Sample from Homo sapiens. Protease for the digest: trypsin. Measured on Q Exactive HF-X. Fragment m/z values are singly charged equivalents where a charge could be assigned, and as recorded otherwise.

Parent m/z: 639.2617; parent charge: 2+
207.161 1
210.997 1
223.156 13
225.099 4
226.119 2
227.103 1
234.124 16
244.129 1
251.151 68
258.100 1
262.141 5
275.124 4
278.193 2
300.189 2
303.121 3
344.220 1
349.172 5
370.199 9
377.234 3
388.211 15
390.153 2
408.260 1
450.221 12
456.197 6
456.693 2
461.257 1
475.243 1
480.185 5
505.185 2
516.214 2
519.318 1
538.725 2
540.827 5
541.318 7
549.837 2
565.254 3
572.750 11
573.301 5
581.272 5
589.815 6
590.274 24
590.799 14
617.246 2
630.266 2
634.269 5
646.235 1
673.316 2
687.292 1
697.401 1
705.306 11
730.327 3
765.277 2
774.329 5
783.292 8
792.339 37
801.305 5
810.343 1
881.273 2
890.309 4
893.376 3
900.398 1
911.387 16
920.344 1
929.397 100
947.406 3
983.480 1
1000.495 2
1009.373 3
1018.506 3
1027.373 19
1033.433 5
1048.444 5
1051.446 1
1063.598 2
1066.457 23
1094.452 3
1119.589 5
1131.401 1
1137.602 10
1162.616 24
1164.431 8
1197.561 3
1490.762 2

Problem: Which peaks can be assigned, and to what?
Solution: y2 262.14 | y3 349.17 | y4 450.22 | y5 565.25 | y8 890.31 | y9 1027.37 | y10 1164.43 | b2 251.15 | b3 388.21 | b4 475.24 | b10 1131.40 | y2-H2O 244.13 | y6-H3PO4 634.27 | y7-H3PO4 705.31 | y8-H3PO4 792.34 | y9-H3PO4 929.40 | y9-H2O 1009.37 | y9-H2O++ 505.19 | y10-H3PO4 1066.46 | b3-H2O 370.20 | b7-H3PO4 730.33 | b10-H3PO4 1033.43 | a2 223.16 | p-H3PO4++ 590.27 | p-H2O++ 630.27 | HS internal 225.10 | HH internal 275.12

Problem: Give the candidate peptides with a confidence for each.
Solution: LHHSAS[+79.9663]DTSDK
Estimated confidence: confident